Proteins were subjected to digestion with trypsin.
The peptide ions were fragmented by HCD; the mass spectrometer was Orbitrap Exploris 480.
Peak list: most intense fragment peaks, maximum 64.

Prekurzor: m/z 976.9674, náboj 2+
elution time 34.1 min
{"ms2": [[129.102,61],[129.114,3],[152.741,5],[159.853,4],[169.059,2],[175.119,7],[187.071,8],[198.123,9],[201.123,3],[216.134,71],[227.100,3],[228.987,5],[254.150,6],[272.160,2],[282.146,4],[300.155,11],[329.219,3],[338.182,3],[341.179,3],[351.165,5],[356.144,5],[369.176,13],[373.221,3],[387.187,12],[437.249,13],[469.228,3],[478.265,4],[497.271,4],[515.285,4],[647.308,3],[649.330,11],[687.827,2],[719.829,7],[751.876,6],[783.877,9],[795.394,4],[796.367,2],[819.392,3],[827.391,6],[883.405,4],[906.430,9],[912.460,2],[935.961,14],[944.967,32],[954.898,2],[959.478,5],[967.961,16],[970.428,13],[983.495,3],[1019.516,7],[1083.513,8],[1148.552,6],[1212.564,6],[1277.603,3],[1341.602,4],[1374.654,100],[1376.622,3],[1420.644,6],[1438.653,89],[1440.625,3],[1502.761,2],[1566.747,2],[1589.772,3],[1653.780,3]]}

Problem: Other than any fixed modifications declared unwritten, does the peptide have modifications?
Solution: Yes, it carries oxidation on M12.

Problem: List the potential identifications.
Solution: EGISKPEEISSM(ox)PDVYR
Est. probability: 0.99

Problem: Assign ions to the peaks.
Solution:
ion	m/z
y1	175.119
y2	338.182
y3	437.249
y5	649.330
y6	796.367
y7	883.405
y8	970.428
y9	1083.513
y10	1212.564
y11	1341.602
y12	1438.653
y12(2+)	719.829
y13	1566.747
y13(2+)	783.877
y14	1653.780
y14(2+)	827.391
b2	187.071
b3	300.155
b4	387.187
b5	515.285
b9	983.495
y8-64	906.430
y9-64	1019.516
y10-64	1148.552
y11-64	1277.603
y12-64	1374.654
y12-18	1420.644
y12-64(2+)	687.827
y13-64(2+)	751.876
y14-64	1589.772
y14-64(2+)	795.394
b2-18	169.059
b3-18	282.146
b4-18	369.176
b5-18	497.271
a3	272.160
parent-64(2+)	944.967
parent-18(2+)	967.961
internal-SK-18	198.123
internal-IS	201.123
internal-SK	216.134
internal-ISK	329.219
internal-PEE	356.144
internal-PEEI	469.228
immonium R	129.114

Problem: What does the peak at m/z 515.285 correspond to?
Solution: m/z 515.285: b5, the first 5 residues (EGISK), charge 1+.

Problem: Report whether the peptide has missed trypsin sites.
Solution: There are none.

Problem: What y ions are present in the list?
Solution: y1, y2, y3, y5, y6, y7, y8, y9, y10, y11, y12, y13 and y14.

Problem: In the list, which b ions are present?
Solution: b2, b3, b4, b5 and b9.